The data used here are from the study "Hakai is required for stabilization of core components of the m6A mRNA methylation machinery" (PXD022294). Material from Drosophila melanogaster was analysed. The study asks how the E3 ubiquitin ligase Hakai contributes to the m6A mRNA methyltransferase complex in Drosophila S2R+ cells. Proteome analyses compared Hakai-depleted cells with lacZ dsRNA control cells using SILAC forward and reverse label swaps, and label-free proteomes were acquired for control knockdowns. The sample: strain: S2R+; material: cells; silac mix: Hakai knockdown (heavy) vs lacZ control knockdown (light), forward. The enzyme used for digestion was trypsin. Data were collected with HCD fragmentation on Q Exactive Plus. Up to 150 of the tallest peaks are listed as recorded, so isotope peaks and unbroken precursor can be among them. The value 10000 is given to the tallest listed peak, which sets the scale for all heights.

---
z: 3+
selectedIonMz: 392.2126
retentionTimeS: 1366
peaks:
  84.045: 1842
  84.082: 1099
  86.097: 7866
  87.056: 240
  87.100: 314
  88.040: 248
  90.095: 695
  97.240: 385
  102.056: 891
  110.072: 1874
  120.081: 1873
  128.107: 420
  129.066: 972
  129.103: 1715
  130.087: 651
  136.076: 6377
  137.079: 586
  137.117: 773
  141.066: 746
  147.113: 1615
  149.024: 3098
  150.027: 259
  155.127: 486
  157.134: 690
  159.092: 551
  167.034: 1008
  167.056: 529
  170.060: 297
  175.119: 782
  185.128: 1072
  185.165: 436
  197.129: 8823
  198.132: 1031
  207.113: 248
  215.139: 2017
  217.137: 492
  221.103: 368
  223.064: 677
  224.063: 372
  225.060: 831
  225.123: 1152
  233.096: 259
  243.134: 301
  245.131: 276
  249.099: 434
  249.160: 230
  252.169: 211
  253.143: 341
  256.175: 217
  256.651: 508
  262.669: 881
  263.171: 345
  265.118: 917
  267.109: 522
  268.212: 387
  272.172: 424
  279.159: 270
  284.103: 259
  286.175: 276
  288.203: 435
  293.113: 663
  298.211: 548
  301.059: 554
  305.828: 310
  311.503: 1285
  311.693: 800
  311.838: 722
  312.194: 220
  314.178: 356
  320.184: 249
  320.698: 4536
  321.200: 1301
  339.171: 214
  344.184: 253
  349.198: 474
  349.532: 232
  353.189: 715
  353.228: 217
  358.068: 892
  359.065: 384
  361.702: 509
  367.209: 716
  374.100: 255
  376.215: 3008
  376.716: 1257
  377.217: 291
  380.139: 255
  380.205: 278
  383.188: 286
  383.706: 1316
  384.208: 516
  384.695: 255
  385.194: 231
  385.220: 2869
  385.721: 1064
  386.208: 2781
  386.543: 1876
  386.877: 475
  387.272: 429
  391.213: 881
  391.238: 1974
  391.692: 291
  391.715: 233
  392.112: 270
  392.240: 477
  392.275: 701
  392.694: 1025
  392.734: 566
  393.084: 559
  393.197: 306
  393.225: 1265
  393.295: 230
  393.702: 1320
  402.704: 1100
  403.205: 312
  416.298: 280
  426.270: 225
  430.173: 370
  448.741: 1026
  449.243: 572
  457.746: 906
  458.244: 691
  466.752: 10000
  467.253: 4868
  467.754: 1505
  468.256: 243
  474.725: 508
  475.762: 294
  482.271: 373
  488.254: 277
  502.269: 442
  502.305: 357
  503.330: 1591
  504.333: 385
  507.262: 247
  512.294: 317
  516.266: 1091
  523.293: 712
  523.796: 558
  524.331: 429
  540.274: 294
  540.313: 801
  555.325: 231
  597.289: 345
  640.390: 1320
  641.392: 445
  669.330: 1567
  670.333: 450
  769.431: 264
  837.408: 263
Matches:
1. ELYEHSLRK - very high, 99%
Modified residues: none
Chemical formula: C52H83N15O16
Monoisotopic mass: 1173.6142 Da
Share of listed intensity explained: 55%
Bonds covered: 7 of 8
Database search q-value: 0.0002
Source protein: Acyl-coenzyme A oxidase 1 (Acox1, Q7KML2)
Location: 64-72
Observed mass: 1173.616 Da
Residues whose order the peaks leave open: L7-R8
Annotation:
84.045,Imm-E-H2O
84.082,Imm-K-NH3
86.097,Imm-L/I
87.100,Imm-L/I isotope
102.056,a1
110.072,Imm-H
129.103,y1-H2O
130.087,y1-NH3
136.076,Imm-Y
137.079,Imm-Y isotope
147.113,y1
215.139,a2
225.123,b2-H2O
243.134,b2
249.099,internal EH-H2O
252.169,y4++
265.118,internal YE-CO
267.109,internal EH
293.113,internal YE
311.503,y7+++
311.693,y5-H2O++
311.838,y7+++ isotope
312.194,y5-H2O++ isotope
320.698,y5++
321.200,y5++ isotope
349.198,y8+++
349.532,y8+++ isotope
376.215,y6-H2O++
376.716,y6-H2O++ isotope
377.217,y6-H2O++ 2nd isotope
385.220,y6++
385.721,y6++ isotope
386.208,parent-H2O+++
386.543,parent-H2O+++ isotope
386.877,parent-H2O+++ 2nd isotope
416.298,y3
430.173,internal YEH
457.746,y7-H2O++
458.244,y7-H2O++ isotope
466.752,y7++
467.253,y7++ isotope
467.754,y7++ 2nd isotope
468.256,y7++ 3rd isotope
503.330,y4
504.333,y4 isotope
523.293,y8++
523.796,y8++ isotope
640.390,y5
641.392,y5 isotope
769.431,y6